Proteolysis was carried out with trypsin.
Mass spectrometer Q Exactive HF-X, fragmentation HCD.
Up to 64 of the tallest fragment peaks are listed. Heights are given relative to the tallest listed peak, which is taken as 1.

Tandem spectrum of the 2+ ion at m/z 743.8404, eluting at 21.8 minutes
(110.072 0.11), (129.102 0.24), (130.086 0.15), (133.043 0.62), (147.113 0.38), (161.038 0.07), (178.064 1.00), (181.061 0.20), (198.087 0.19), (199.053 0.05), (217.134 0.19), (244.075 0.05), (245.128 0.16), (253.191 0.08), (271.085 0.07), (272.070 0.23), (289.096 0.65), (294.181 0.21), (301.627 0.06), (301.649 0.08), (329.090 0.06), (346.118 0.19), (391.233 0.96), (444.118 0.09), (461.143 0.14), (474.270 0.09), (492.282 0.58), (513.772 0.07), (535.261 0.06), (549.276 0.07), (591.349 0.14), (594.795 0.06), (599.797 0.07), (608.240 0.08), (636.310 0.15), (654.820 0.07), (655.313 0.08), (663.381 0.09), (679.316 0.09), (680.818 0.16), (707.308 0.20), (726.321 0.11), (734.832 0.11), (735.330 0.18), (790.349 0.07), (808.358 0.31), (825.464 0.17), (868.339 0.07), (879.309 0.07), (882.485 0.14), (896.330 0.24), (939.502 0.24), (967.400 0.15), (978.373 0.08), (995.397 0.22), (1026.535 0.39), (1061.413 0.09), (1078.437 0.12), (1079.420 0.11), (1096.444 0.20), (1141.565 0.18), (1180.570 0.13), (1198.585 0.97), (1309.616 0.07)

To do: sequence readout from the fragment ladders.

The precursor ion (m/z 743.8404, charge 2+) has a neutral mass of 1485.666 Da.

Beginning at water plus a proton (19.018), read the y ions from the C-terminus:
y1 147.113: +128.095 = K
y2 294.181: +147.068 = F
y3 391.233: +97.052 = P
y4 492.282: +101.049 = T
y5 591.349: +99.067 = V
y7 825.464: +234.115 = a mass that would fit A + Y, or F + S, or H + P
y8 882.485: +57.021 = G
y9 939.502: +57.017 = G
y10 1026.535: +87.033 = S
y11 1141.565: +115.030 = D
y12 1198.585: +57.020 = G
From the end of the y ladder to the whole peptide (MH+): 288.09 = a mass that would fit C(+57.02) + Q

b ladder from the N-terminus, baseline proton = 1.007:
b2 289.096: +288.089 = a mass that would fit C(+57.02) + Q
b3 346.118: +57.022 = G
b4 461.143: +115.025 = D
b(n) 896.330: +435.187 = an open gap
b(n) 995.397: +99.067 = V
b(n) 1096.444: +101.047 = T
Delta (MH+ - H2O - last b): 372.22 = an open gap

Partial sequence: [288.089 Da]GDSGG[234.115 Da]VTPFK.

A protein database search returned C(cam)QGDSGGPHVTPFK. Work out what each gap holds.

C(cam)Q accounts for the 288.089 gap (calc. 288.089).
PH accounts for the 234.115 gap (calc. 234.112).
Peptide mass: 1485.667 Da (calculated).

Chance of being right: 99%
Annotated peaks: imm H (110.072); y1-18 (129.102); y1-17 (130.086); a1 (133.043); y1 (147.113); PF-28 internal (217.134); PF internal (245.128); b2-18 (271.085); b2-17 (272.070); b2 (289.096); y2 (294.181); b3-17 (329.090); b3 (346.118); y3 (391.233); b4-17 (444.118); b4 (461.143); y4-18 (474.270); y4 (492.282); y10^2 (513.772); y5 (591.349); y12^2 (599.797); y13-18^2 (654.820); y13-17^2 (655.313); p-18^2 (734.832); p-17^2 (735.330); y7 (825.464); a9 (868.339); b9-17 (879.309); y8 (882.485); b9 (896.330); y9 (939.502); a10 (967.400); b10-17 (978.373); b10 (995.397); y10 (1026.535); b11-18 (1078.437); b11-17 (1079.420); b11 (1096.444); y11 (1141.565); y12-18 (1180.570); y12 (1198.585); y13-17 (1309.616)